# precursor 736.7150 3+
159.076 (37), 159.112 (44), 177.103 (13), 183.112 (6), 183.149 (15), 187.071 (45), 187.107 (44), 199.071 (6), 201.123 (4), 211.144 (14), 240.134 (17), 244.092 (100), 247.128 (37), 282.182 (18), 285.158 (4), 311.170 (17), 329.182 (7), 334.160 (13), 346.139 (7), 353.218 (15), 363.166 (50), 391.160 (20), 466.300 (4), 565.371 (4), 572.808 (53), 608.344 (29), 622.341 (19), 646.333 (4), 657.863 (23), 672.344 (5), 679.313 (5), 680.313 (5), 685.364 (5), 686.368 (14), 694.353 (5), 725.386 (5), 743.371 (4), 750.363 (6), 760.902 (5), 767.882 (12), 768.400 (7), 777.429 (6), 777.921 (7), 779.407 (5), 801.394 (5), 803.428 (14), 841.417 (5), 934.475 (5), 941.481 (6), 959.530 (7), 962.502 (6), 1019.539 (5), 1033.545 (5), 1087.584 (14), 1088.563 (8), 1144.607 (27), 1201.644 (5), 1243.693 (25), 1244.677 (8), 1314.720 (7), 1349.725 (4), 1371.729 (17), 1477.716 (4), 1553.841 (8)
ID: DAGFPLAAIVGHAEQGVAGISVE [fairly high]
Modifications: none | Formula: C98H154N26O32 | Matched intensity: 39% | Backbone bonds with an ion: 7 of 22 | Species: Paracoccus denitrificans | Observed mass: 2207.123 Da
Assignments: 247.128 y2 | 334.160 y3 | 187.071 b2 | 244.092 b3 | 391.160 b4 | 743.371 b8 | 767.882 b16++ | 159.076 a2 | 363.166 a4 | 282.182 int(PLA) | 285.158 int(QGV) | 329.182 int(AGIS) | 353.218 int(PLAA) | 466.300 int(PLAAI) | 565.371 int(PLAAIV)

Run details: The sample was obtained from Paracoccus denitrificans SD1. The study asks which enzymes let Paracoccus denitrificans grow on the PET monomer ethylene glycol. Label-free whole-cell proteomics compared cells grown on ethylene glycol with cells grown on glyoxylate, and also profiled laboratory-evolved strains grown on ethylene glycol. Experimental condition: material: cells. Enzyme used for proteolysis: trypsin. The spectra come from Orbitrap Exploris 480, and fragmentation was by HCD.